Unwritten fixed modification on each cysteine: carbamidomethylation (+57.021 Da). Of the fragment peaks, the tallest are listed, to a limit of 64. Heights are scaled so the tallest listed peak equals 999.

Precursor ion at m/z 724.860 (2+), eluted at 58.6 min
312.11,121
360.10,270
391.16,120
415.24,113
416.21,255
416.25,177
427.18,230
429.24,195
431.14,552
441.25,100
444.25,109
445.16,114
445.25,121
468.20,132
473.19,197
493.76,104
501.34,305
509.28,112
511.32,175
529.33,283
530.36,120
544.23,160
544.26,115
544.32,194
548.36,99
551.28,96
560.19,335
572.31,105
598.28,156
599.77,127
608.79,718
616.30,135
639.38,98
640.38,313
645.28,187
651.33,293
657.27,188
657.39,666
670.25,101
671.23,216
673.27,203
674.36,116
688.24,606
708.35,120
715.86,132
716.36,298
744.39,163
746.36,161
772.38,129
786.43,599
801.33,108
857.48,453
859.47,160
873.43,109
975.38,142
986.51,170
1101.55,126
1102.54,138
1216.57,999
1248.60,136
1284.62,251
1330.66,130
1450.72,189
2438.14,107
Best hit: IKSSIQEAEDDLT
Confidence: 99%
Mods: none; Explained intensity: 49%; Backbone bonds with an ion: 8 of 12; Source protein: Probable vesicular-fusion protein sec17 homolog (sec17, Q9P4X4)
Interpreted peaks:
312.11,121 [?]
360.10,270 [internal EDD]
391.16,120 [?]
415.24,113 [?]
416.21,255 [?]
416.25,177 [b4]
427.18,230 [?]
429.24,195 [b8^2+]
431.14,552 [internal AEDD]
441.25,100 [?]
444.25,109 [?]
445.16,114 [internal EAED]
445.25,121 [?]
468.20,132 [?]
473.19,197 [?]
493.76,104 [b9^2+]
501.34,305 [a5]
509.28,112 [?]
511.32,175 [b5-18]
529.33,283 [b5]
530.36,120 [?]
544.23,160 [?]
544.26,115 [?]
544.32,194 [?]
548.36,99 [?]
551.28,96 [b10^2+]
560.19,335 [?]
572.31,105 [?]
598.28,156 [?]
599.77,127 [b11-18^2+]
608.79,718 [b11^2+]
616.30,135 [?]
639.38,98 [b6-18]
640.38,313 [b6-17]
645.28,187 [y6-18]
651.33,293 [?]
657.27,188 [?]
657.39,666 [b6]
670.25,101 [?]
671.23,216 [?]
673.27,203 [?]
674.36,116 [?]
688.24,606 [?]
708.35,120 [?]
715.86,132 [precursor-18^2+]
716.36,298 [?]
744.39,163 [?]
746.36,161 [?]
772.38,129 [?]
786.43,599 [b7]
801.33,108 [?]
857.48,453 [b8]
859.47,160 [?]
873.43,109 [?]
975.38,142 [?]
986.51,170 [b9]
1101.55,126 [b10]
1102.54,138 [?]
1216.57,999 [b11]
1248.60,136 [?]
1284.62,251 [?]
1330.66,130 [?]
1450.72,189 [?]
2438.14,107 [?]

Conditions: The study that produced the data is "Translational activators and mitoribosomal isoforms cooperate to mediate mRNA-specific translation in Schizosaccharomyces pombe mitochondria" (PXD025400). The sample derives from Schizosaccharomyces pombe 927. The sample: material: mitochondria; extract: anti-cMyc immunoprecipitate. For digestion, trypsin was used. Instrument used: timsTOF Pro.